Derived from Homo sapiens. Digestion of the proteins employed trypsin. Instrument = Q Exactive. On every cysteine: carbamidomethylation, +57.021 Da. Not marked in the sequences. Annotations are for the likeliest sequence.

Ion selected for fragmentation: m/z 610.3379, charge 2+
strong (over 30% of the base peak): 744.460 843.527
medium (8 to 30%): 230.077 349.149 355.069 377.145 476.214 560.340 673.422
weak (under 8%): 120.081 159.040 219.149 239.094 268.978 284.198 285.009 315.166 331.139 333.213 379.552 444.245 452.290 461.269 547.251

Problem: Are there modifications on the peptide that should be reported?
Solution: Yes, list carbamylation on the N-terminus.

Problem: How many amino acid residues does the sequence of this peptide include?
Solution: Peptide length = 11 residues.

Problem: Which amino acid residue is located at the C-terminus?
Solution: It is lysine (K).

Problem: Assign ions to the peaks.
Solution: 333.213 -> y3 +SVK | 461.269 -> y4 +Q | 560.340 -> y5 +V | 673.422 -> y6 +I | 744.460 -> y7 +A | 843.527 -> y8 +V | 159.040 -> b1 +(+43.01)-D | 230.077 -> b2 +A | 377.145 -> b3 +F | 476.214 -> b4 +V | 547.251 -> b5 +A | 444.245 -> y4-NH3 | 349.149 -> a3 | 284.198 -> int(VAI) | 315.166 -> int(VQS) | 120.081 -> imm(F)

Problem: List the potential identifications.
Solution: (+43.01)-DAFVAIVQSVK
Assignment confidence: 90%

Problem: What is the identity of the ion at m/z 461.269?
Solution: The ion y4 accounts for m/z 461.269: the last 4 residues (QSVK), charge 1+.

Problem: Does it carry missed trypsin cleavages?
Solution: No missed cleavages.

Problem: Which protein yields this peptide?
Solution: Annexin A6 (ANXA6, P08133), residues 588 to 598.